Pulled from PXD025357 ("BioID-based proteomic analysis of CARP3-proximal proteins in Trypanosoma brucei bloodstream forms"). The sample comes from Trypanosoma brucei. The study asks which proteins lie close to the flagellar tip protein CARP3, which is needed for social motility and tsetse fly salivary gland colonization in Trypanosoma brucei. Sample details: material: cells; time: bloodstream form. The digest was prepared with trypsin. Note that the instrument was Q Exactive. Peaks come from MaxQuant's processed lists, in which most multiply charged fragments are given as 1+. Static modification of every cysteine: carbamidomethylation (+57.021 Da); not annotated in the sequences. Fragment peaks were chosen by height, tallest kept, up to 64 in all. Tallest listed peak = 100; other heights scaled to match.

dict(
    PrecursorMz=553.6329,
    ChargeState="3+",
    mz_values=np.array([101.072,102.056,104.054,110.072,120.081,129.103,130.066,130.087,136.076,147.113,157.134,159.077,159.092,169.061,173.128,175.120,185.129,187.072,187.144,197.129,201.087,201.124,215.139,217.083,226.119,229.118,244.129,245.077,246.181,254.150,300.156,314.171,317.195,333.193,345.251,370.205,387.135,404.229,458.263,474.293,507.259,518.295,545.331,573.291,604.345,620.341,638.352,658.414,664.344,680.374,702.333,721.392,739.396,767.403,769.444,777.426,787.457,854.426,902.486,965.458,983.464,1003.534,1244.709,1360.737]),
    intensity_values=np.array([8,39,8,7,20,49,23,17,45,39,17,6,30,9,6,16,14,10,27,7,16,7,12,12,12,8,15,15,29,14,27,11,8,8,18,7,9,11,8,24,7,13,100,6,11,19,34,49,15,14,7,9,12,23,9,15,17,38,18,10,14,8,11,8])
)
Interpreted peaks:
y1 +K	147.113
y2 +V	246.181
y3 +V	345.251
y3(2+)	173.128
y4 +E	474.293
y5 +A	545.331
y6 +L	658.414
y7 +E	787.457
y8 +D	902.486
y9 +T	1003.534
y11 +KL	1244.709
y12(2+) +D	680.374
b2 +EG	187.072
b3 +I	300.156
y1-H2O	129.103
y1-NH3	130.087
y7-H2O	769.444
b2-H2O	169.061
b6-H2O	638.352
b7-H2O	739.396
b7-H2O(2+)	370.205
b8-H2O	854.426
b9-H2O	983.464
a1	102.056
a2	159.077
internal-LA-CO	157.134
internal-LA	185.129
internal-LT-CO	187.144
internal-LT-H2O	197.129
internal-AE	201.087
internal-ID-CO	201.124
internal-LT	215.139
internal-TD	217.083
internal-ID	229.118
internal-DK	244.129
internal-DE	245.077
internal-ELA	314.171
internal-DKLT	458.263
Leading candidate: EGIDKLTDELAEVVK - 99%
Modifications: none
Chemical formula: C72H123N17O27
Monoisotopic mass: 1657.8774 Da
Intensity explained: 68%
Protein: ODAD1 central coiled coil region domain-containing protein (Tb07.10C21.340, Q582I1)
Residues: 295-309
Precursor neutral mass: 1657.877 Da
Stretches of unproven order: E1-G2, K5-L6